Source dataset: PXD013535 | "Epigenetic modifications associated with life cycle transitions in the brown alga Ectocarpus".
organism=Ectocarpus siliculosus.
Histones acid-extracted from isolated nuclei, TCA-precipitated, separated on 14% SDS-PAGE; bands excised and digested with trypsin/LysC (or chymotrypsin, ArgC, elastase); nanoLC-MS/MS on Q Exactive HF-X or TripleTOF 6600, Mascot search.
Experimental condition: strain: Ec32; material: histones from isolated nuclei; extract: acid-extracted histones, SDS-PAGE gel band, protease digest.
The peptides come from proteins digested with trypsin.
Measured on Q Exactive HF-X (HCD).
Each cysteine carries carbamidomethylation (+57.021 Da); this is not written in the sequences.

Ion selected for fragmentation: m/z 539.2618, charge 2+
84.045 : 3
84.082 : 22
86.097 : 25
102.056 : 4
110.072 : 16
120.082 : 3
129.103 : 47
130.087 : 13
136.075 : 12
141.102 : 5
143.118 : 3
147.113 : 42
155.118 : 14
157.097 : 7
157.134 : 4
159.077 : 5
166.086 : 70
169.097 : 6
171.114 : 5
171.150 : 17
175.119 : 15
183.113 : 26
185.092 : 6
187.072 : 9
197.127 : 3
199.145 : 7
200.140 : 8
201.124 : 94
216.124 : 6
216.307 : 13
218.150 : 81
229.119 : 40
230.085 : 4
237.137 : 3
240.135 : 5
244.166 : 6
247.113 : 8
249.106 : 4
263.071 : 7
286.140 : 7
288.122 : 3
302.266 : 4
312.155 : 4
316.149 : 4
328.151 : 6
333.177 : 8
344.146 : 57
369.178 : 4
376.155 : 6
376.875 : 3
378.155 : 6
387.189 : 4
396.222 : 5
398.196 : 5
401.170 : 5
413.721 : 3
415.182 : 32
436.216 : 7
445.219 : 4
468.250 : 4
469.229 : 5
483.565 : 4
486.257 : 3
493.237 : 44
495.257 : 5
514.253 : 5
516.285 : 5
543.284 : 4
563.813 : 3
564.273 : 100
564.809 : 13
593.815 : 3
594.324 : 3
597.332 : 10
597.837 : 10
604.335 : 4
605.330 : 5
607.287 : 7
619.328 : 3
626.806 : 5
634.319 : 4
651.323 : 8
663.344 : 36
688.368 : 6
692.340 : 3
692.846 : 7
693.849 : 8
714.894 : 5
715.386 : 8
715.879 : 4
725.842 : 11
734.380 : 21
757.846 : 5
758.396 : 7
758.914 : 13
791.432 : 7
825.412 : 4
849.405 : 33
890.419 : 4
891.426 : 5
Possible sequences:
- DLDAVAGSSSR: confident
Modified residues: none | Monoisotopic mass: 1076.5098 Da | Error: -0.7 ppm | Intensity explained: 41% | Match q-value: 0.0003 | Source protein: Uncharacterized protein (Esi_0008_0242, D7G778) | Protein positions: 233-243 | Organism: Ectocarpus siliculosus | Measured neutral mass: 1076.509 Da
Fragment ions:
86.10 L/I immonium
175.12 y1
201.12 a2
229.12 b2
286.14 int DAV
316.15 a3
344.15 b3
387.19 a4
415.18 b4
436.22 y4
486.26 a5
493.24 y5
514.25 b5
564.27 y6
663.34 y7
734.38 y8
849.41 y9